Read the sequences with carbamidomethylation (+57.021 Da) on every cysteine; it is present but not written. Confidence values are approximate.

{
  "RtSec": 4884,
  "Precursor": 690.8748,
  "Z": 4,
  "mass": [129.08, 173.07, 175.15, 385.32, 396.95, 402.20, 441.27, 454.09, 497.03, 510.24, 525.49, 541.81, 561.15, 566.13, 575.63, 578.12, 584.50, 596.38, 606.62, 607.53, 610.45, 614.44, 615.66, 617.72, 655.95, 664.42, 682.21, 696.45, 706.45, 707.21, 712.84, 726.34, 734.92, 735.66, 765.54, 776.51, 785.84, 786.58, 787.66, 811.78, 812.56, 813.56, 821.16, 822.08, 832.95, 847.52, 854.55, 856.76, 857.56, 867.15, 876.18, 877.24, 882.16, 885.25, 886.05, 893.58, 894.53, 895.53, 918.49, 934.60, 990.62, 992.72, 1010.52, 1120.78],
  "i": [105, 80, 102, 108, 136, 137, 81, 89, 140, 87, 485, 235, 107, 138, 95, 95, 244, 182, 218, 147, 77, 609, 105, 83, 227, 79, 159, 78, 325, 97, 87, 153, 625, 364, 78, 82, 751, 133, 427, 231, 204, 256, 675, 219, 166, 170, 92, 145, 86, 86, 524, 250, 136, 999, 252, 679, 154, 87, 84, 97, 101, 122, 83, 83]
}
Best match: AAGPVGGVVGGAVGAATGTVGGVLGVDPDARR
Certainty: 99%
Also possible: none
PTMs: none
Chemical formula: C117H198N38O39
Error: +0.8 ppm
Explained intensity: 49%
Bonds covered: 14 of 31
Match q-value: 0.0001
Source protein: Carboxylesterase (KEC54_12470, A0A1P8QUP8)
Protein positions: 40-71
Species: Methylorubrum extorquens
Measured neutral mass: 2759.470 Da
Order not fixed by the main ion series: A1-G3, P4-G7, V8-G10, G11-A12, V13-G14, V20-V23, L24-D27, P28-D29, A30-R31
Fragment matches: 175.15 (y1), 402.20 (y3), 510.24 (b7), 525.49 (b14^2), 596.38 (b16^2 or y5-H2O), 614.44 (y5), 655.95 (y13^2), 706.45 (y14^2), 734.92 (y15^2), 765.54 (b10), 785.84 (y16^2), 821.16 (y17^2), 854.55 (y29^3), 856.76 (y18^2), 882.16 (b23^2), 885.25 (y8 or y19^2), 893.58 (b12), 894.53 (b12 M+1), 934.60 (y20^2)

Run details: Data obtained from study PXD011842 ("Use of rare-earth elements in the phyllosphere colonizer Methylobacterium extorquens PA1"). The sample was obtained from Methylorubrum extorquens PA1. Sample conditions: strain: PA1; material: bacterial cells. enzyme=trypsin. Run on Orbitrap Fusion, fragmented with HCD. The fragment scans are low resolution (about ±0.5 m/z).